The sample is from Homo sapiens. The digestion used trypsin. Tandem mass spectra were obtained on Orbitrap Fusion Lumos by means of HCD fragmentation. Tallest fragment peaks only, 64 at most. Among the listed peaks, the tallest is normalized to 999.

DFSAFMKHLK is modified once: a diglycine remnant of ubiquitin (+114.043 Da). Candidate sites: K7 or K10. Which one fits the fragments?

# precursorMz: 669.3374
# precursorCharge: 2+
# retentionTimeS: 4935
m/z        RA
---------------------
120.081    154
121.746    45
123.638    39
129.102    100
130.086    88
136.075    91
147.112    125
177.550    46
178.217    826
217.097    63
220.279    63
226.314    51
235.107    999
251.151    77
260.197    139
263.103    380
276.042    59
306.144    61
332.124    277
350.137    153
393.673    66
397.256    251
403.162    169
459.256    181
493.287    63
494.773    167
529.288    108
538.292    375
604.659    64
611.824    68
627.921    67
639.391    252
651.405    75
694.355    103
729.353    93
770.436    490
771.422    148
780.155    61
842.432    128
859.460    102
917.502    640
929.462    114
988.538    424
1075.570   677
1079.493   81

The signal assigned to y1 at 147.112, y2 at 260.197 and y3 at 397.256 is compatible with K7 and not with K10. The site turns out to be K7: DFSAFMK(gg)HLK.

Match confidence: 0.99
Peak labels: imm(F) 120.081; y1-H2O 129.102; y1-NH3 130.086; y1 147.112; a2 235.107; int HL 251.151; y2 260.197; b2 263.103; int FSA 306.144; b3-H2O 332.124; b3 350.137; y3 397.256; b4-H2O 403.162; y6^2 459.256; int K(gg)HL 493.287; y7^2 494.773; y8-H2O^2 529.288; y8^2 538.292; y9^2 611.824; y4 639.391; y5 770.436; y6 917.502; y7 988.538; y8 1075.570